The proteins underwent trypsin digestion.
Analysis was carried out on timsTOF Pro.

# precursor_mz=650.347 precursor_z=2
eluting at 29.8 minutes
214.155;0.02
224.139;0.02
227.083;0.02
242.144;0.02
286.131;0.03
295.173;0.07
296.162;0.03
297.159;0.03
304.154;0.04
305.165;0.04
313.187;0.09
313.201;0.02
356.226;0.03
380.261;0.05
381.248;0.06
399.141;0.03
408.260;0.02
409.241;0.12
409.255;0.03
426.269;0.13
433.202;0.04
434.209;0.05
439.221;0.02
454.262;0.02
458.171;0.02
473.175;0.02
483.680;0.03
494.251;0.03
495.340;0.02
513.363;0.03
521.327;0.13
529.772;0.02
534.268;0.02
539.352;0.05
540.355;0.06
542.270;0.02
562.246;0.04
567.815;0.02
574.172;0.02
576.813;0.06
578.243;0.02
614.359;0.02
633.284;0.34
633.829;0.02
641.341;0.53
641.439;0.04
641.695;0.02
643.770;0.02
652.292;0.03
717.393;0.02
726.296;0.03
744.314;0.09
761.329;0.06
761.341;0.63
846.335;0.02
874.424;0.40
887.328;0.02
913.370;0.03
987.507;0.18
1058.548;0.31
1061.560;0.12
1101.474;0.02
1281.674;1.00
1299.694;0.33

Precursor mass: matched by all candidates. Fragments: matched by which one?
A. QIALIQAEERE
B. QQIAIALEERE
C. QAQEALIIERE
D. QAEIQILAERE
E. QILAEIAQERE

A: QIALIQAEERE. b and y ions matched to peaks: 13 for A, 3 for B, 2 for C, 2 for D and 6 for E.

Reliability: 99%
Identified fragments:
- a2, 214.16
- b2-H2O, 224.14
- b3-H2O, 295.17
- b3-NH3, 296.16
- b3, 313.19
- b4-H2O, 408.26
- b4-NH3, 409.24
- b4, 426.27
- y3, 433.20
- y8 2+, 494.25
- y9 2+, 529.77
- b5, 539.35
- y4, 562.25
- b10-H2O 2+, 567.82
- b10 2+, 576.81
- y5, 633.28
- parent-H2O 2+, 641.34
- y6-NH3, 744.31
- y6, 761.34
- y7, 874.42
- y8, 987.51
- y9, 1058.55
- parent, 1299.69